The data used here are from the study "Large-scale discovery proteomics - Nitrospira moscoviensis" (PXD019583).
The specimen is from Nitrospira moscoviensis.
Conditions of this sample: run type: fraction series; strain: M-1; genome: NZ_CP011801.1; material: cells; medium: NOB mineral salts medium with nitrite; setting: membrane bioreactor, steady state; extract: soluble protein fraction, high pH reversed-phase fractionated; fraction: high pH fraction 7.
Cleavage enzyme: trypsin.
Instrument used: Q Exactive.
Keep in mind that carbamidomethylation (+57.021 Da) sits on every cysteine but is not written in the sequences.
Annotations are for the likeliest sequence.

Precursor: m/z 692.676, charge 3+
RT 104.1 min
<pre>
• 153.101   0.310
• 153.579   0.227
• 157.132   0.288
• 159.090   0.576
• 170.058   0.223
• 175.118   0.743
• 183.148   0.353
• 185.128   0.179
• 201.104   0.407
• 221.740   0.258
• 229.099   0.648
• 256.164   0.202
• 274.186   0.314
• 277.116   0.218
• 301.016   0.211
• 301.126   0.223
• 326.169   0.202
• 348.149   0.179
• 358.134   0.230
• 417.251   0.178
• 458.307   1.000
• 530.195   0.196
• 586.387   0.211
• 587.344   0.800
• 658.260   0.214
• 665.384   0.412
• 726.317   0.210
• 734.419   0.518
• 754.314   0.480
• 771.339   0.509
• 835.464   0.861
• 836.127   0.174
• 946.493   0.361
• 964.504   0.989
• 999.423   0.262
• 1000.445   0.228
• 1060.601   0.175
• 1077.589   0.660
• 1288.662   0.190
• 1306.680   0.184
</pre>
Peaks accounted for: y1 = 175.12; y2 = 274.19; y4 = 458.31; y5 = 587.34; y6 = 734.42; y7 = 835.46; y8 = 964.50; y9 = 1077.59; b2 = 301.13; b4 = 530.20; b5 = 658.26; b6 = 771.34; b8 = 999.42; y8-H2O = 946.49; y11-NH3 = 1288.66; b6-NH3 = 754.31; AL-CO internal = 157.13; AL internal = 185.13; PM-CO internal = 201.10; PM internal = 229.10; FE internal = 277.12; NDQ internal = 358.13; immonium W = 159.09
Sequences that fit:
1) WNNDQLPMIETFEALVR 99%
Modifications: none | Elemental formula: C93H142N24O28S | Intensity explained: 73% | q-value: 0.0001 | Protein: Uncharacterized protein (NITMOv2_4591, A0A0K2GJ39) | Protein's organism: Nitrospira moscoviensis | Observed mass: 2075.006 Da